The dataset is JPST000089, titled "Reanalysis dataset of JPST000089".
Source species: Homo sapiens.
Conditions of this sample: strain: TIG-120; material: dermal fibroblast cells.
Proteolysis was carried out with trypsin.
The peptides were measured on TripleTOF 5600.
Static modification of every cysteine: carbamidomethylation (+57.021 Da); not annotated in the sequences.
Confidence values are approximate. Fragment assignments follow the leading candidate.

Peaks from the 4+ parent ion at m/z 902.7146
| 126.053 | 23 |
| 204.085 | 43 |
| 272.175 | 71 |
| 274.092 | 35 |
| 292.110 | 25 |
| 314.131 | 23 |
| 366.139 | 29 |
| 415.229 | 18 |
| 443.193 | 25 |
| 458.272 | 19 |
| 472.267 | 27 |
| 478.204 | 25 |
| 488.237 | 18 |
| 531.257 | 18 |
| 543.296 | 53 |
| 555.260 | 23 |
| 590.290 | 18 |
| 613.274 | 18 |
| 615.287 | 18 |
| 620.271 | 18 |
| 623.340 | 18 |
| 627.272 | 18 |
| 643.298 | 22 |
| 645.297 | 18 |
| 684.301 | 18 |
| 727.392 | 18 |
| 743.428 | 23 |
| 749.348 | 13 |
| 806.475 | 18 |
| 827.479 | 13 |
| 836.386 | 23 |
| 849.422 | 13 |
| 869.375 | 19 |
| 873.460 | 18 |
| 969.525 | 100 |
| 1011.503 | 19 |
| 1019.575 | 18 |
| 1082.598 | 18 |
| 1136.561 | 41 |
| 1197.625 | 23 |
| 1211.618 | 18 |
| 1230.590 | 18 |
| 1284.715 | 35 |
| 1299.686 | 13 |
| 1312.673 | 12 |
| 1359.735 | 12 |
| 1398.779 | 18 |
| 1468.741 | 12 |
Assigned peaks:
- y2+, 272.18
- y5+, 543.30
- y9+, 969.53
- y10+, 1082.60
- y11+, 1197.63
- b14+, 1211.62
Putative peptide: FLLGPSGGAGEAPGSPDTEQALSALSDLPESLAAEPR
Posterior probability: 0.90
Modified residues: none
Chemical formula: C156H247N41O57
Calculated mass: 3606.7690 Da
Error: +16.7 ppm
Bond coverage: 6 of 36
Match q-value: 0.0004
From protein: Formin-2 (FMN2, Q9NZ56)
Location: 252-288
Measured neutral mass: 3606.829 Da